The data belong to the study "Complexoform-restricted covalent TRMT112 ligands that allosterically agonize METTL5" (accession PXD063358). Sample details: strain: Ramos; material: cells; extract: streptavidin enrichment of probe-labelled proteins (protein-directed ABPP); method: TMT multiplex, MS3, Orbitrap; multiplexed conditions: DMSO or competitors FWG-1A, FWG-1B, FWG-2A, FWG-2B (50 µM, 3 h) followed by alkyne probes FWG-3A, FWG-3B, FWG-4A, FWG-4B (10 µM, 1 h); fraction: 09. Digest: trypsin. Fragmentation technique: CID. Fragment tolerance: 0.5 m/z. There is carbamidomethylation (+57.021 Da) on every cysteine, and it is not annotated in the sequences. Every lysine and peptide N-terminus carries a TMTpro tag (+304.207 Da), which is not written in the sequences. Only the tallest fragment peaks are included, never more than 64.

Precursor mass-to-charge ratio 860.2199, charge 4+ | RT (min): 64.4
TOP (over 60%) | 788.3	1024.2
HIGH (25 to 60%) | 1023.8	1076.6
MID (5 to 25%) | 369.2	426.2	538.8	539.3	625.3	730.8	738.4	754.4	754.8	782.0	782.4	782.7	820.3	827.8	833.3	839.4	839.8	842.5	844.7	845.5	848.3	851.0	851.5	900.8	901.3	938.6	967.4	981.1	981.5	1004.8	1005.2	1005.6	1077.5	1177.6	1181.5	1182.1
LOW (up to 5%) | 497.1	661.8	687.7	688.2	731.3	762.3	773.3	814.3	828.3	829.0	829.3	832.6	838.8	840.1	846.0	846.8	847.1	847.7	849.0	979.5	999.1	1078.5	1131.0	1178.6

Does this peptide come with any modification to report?
No, nothing to report.

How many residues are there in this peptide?
32 amino acid residues.

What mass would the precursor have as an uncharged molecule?
(m/z − 1.00728) × 4 = 3436.850 Da.

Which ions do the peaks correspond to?
369.2 = y3 | 426.2 = y4 | 538.8 = y11(2+) | 625.3 = y6 | 730.8 = b19(3+) | 738.4 = y7 | 754.8 = b20(3+) | 788.3 = b21(3+) | 845.5 = y17(2+) | 851.5 = y8 | 938.6 = b26(3+) | 967.4 = b17(2+) | 979.5 = y10 | 981.5 = b27(3+) | 1005.2 = b28(3+) | 1024.2 = b29(3+) | 1076.6 = y11 | 1077.5 = y11+i | 1131.0 = b20(2+) | 1177.6 = y12 | 1178.6 = y12+i | 1181.5 = b21(2+)

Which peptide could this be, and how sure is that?
  QRHELLLGAGSGPGAGQQQATPGALLQAGPPR: 99%

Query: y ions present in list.
y3, y4, y6, y7, y8, y10, y11, y12 and y17.

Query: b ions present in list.
b17, b19, b20, b21, b26, b27, b28 and b29.

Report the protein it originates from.
U5 small nuclear ribonucleoprotein 40 kDa protein (SNRNP40, Q96DI7), residues 20 to 51.